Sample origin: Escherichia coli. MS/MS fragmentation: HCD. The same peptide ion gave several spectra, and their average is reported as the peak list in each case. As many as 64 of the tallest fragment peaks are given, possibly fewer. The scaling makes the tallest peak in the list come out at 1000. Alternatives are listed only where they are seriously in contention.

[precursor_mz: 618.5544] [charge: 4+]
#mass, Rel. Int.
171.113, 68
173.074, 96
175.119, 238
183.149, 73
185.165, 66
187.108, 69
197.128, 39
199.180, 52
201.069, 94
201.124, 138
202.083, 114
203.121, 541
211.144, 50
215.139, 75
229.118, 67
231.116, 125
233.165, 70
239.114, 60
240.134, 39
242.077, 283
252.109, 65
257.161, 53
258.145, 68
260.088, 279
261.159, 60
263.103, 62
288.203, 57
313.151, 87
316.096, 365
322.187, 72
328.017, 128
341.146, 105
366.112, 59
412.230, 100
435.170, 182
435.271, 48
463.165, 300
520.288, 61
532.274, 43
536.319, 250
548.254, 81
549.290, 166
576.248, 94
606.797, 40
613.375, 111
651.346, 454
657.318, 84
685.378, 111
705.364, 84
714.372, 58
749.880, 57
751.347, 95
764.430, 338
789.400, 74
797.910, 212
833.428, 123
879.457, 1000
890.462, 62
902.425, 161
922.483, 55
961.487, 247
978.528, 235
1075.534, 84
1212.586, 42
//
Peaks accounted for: y3 +HQK = 412.230 | y4 +H = 549.290 | y6 +SD = 751.347 | y8 +PL = 961.487 | y9 +N = 1075.534 | y10 +H = 1212.586 | y10++ = 606.797 | y11++ +T = 657.318 | y14++ +PAI = 797.910 | y14+++ = 532.274 | y15++ +A = 833.428 | b2 +MV = 231.116 | y2-H2O = 257.161 | y2-NH3 = 258.145 | y14-NH3++ = 789.400 | a2 = 203.121 | internal APA = 240.134 | internal PCD = 316.096 | internal CDF = 366.112 | internal PCDF = 463.165 | internal PAITH = 520.288 | internal PCDFI = 576.248
Peptide candidates:
  MVPCDFIAPAITHNPLSDHHQK (high)
PTMs: none
Chemical formula: C109H167N31O31S2
From protein: Glucose-6-phosphate isomerase (pgi, P0A6T1)
Residues whose order the peaks leave open: M1-V2, P3-I7, P9-I11, P15-L16, S17-D18, H20-K22